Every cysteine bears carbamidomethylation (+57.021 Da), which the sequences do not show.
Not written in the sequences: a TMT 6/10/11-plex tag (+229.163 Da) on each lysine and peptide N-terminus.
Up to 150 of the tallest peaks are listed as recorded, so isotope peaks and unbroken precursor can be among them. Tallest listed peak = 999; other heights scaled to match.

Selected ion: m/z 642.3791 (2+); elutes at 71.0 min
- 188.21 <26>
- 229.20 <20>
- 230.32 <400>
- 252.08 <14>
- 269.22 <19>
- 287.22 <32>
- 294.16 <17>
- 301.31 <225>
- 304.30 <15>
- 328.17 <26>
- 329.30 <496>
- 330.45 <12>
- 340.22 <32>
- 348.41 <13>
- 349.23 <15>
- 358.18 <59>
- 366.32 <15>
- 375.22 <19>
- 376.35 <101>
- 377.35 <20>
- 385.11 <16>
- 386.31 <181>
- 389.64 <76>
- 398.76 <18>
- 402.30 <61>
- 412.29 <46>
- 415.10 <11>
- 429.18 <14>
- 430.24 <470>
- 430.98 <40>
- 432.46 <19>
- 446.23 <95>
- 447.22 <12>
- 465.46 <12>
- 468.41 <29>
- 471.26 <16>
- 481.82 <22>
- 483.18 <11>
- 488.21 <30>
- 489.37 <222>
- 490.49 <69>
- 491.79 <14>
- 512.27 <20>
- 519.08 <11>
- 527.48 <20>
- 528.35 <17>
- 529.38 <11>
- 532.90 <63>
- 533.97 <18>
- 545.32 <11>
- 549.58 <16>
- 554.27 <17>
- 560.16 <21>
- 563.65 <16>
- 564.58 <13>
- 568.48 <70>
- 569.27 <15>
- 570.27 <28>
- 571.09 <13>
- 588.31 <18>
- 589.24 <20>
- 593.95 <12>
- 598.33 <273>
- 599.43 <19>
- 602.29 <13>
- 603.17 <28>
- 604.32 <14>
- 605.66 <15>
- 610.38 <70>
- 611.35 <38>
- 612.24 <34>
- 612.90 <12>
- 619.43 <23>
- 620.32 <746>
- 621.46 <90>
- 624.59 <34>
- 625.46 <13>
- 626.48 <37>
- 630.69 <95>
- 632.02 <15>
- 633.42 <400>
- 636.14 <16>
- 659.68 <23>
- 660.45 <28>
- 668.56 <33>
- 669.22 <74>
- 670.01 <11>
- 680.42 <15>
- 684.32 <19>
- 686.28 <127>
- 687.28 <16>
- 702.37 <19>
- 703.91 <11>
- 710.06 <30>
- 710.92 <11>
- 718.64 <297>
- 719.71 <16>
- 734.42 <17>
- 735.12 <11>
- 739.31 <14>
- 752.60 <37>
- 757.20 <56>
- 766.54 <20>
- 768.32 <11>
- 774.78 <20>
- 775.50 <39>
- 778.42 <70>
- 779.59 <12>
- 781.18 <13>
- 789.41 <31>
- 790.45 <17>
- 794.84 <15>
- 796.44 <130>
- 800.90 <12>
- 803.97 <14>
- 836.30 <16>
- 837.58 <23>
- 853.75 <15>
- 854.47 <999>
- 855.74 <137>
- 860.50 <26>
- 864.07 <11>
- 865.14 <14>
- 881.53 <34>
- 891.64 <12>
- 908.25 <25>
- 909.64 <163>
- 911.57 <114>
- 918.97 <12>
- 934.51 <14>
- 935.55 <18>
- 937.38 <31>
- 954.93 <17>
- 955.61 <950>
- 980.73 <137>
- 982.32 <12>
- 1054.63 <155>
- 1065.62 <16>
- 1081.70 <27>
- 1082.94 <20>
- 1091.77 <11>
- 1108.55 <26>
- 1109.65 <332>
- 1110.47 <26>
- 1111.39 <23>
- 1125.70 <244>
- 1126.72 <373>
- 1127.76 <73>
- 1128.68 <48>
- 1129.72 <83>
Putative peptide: VTPAPTLAER
Conf.: 99%
Close rivals: nothing close
Mods: only the fixed ones | Formula: C54[13C]4H99N14[15N]O17 | Calculated monoisotopic mass: 1282.7448 Da | Cleavages seen: 7 of 9 | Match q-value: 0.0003 | Species: Paratrimastix pyriformis | Precursor neutral mass: 1282.744 Da | Order not shown by the fragments: P3-A4, P5-T6
Fragment matches:
- 287.22: y2-NH3+
- 301.31: a1+
- 329.30: b1+
- 358.18: y3-NH3+
- 402.30: a2+
- 412.29: b2-H2O+
- 430.24: b2+
- 488.21: y4+
- 598.33: b4+
- 599.43: b4+ iso1
- 633.42: precursor-H2O++
- 686.28: y6+
- 687.28: y6+ iso1
- 778.42: b6-H2O+
- 779.59: b6-H2O+ iso1
- 796.44: b6+
- 854.47: y8+
- 909.64: b7+
- 955.61: y9+
- 980.73: b8+
- 1109.65: b9+
- 1110.47: b9+ iso1

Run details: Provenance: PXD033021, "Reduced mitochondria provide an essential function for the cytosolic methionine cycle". The sample under study is from Paratrimastix pyriformis. Experimental condition: material: cells; tmt channels: differential centrifugation subcellular fractions (LOPIT). The proteins underwent trypsin digestion. Instrument used: Orbitrap Fusion. Fragmentation used: CID. MS2 resolution: low (0.5 m/z tolerance).